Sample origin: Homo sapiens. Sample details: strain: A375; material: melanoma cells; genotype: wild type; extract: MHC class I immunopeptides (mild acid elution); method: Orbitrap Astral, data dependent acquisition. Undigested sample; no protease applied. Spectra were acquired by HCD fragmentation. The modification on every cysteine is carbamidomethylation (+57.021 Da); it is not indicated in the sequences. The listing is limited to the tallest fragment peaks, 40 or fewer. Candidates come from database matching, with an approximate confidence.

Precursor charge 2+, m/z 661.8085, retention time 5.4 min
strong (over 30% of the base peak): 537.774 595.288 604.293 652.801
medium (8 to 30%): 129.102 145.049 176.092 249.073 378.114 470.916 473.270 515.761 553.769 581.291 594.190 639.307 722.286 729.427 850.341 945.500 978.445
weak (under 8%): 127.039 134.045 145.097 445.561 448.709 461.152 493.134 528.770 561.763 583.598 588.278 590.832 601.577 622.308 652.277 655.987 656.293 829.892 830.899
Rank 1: DTKKQKTDEDD
Reliability: 99%
Mods: none | Monoisotopic mass: 1321.5998 Da | Precursor mass error: +2.0 ppm | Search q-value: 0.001 | Taxon: Homo sapiens | Precursor neutral mass: 1321.602 Da
Assigned peaks: 134.045 -> y1 | 249.073 -> y2 | 378.114 -> y3 | 461.152 -> int TDED | 473.270 -> b4 | 528.770 -> b9-H2O++ | 537.774 -> b9++ | 553.769 -> y9++ | 594.190 -> y5 | 595.288 -> b10++ | 604.293 -> y10++ | 652.801 -> precursor-H2O++ | 722.286 -> y6 | 729.427 -> b6 | 850.341 -> y7 | 945.500 -> b8 | 978.445 -> y8